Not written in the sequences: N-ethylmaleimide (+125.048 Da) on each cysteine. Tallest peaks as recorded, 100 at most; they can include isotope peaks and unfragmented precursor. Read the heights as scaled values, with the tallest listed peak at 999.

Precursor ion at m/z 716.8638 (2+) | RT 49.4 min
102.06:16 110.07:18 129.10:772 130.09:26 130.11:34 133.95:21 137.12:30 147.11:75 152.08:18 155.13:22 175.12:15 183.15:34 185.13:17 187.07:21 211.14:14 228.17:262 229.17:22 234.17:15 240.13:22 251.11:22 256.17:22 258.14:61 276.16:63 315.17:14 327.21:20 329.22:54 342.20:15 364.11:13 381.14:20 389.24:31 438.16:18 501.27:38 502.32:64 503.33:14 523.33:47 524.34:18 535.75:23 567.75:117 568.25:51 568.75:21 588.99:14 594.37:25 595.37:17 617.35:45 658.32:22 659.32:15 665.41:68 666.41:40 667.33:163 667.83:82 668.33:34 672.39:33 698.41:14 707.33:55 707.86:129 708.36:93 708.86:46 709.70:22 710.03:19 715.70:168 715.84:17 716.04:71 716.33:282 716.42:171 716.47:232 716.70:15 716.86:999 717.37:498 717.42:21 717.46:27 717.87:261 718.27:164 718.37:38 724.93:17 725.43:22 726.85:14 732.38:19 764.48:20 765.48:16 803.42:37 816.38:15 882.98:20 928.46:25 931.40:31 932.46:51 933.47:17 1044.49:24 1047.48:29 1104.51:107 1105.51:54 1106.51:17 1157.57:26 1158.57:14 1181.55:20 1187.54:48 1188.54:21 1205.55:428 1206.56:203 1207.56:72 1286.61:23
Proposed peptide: VKTGDEADDLLEK
Conf.: 0.99
Alternative assignments: none
Formula: C60H101N15O25 | Monoisotopic mass: 1431.7093 Da | Mass error: +2.6 ppm | Explained intensity: 70% | Bonds covered: 12 of 12 | Source protein: Nuclear pore complex protein Nup50 (Nup50, Q7K0D8) | Protein positions: 546-558 | Organism: Drosophila melanogaster
Assigned peaks:
102.06  Imm-E
129.10  y1-H2O
130.09  y1-NH3
130.11  y1-H2O isotope
147.11  y1
187.07  int. AD
211.14  b2-NH3
228.17  b2
229.17  b2 isotope
258.14  y2-H2O
276.16  y2
329.22  b3
342.20  int. DLL
389.24  y3
501.27  b5
502.32  y4
503.33  y4 isotope
617.35  y5
658.32  y12-H2O++
667.33  y12++
667.83  y12++ isotope
668.33  y12++ 2nd isotope
707.86  prec-H2O++
708.36  prec-H2O++ isotope
708.86  prec-H2O++ 2nd isotope
716.86  prec++
717.37  prec++ isotope
717.87  prec++ 2nd isotope
718.37  prec++ 3rd isotope
732.38  y6
803.42  y7
816.38  b8
931.40  b9
932.46  y8
933.47  y8 isotope
1044.49  b10
1047.48  y9
1104.51  y10
1105.51  y10 isotope
1106.51  y10 2nd isotope
1157.57  b11
1158.57  b11 isotope
1187.54  y11-H2O
1188.54  y11-H2O isotope
1205.55  y11
1206.56  y11 isotope
1207.56  y11 2nd isotope
1286.61  b12

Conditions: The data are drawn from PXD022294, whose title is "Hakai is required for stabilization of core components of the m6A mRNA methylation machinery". The sample derives from Drosophila melanogaster. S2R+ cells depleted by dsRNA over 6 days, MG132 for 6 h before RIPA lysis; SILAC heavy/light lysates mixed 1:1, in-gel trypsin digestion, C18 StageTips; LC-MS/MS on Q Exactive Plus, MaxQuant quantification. The protease here was trypsin. Fragmentation by HCD; spectra measured on Q Exactive Plus.